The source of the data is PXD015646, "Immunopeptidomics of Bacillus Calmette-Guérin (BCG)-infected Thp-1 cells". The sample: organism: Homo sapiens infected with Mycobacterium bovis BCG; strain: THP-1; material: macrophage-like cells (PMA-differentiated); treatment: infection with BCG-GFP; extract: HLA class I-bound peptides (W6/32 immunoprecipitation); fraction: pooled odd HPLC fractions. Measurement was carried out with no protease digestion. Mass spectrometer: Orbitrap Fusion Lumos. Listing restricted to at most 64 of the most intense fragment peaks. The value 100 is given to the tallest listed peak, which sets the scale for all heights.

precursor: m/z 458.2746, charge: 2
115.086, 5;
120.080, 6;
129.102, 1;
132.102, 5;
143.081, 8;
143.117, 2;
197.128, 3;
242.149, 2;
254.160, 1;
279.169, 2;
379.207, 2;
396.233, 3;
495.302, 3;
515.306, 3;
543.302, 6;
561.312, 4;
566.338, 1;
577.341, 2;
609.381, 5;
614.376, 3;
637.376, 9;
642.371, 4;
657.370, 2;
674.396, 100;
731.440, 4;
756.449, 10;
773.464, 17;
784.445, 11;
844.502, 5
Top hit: AAVPRAAFL - confident, 99%
Calculated mass: 914.5338 Da
Intensity explained: 90%
Cleavages seen: 8 of 8
Order not fixed by the main ion series: none
Marked peaks:
115.086, 5 (a2+);
120.080, 6 (F immonium);
129.102, 1 (n/a);
132.102, 5 (y1+);
143.081, 8 (b2+);
143.117, 2 (n/a);
197.128, 3 (int VP);
242.149, 2 (b3+);
254.160, 1 (int PR);
279.169, 2 (y2+);
379.207, 2 (n/a);
396.233, 3 (int PRAA);
495.302, 3 (b5+);
515.306, 3 (n/a);
543.302, 6 (int PRAAF);
561.312, 4 (n/a);
566.338, 1 (b6+);
577.341, 2 (y5+);
609.381, 5 (a7+);
614.376, 3 (n/a);
637.376, 9 (b7+);
642.371, 4 (n/a);
657.370, 2 (y6-NH3+);
674.396, 100 (y6+);
731.440, 4 (n/a);
756.449, 10 (a8+);
773.464, 17 (y7+);
784.445, 11 (b8+);
844.502, 5 (y8+)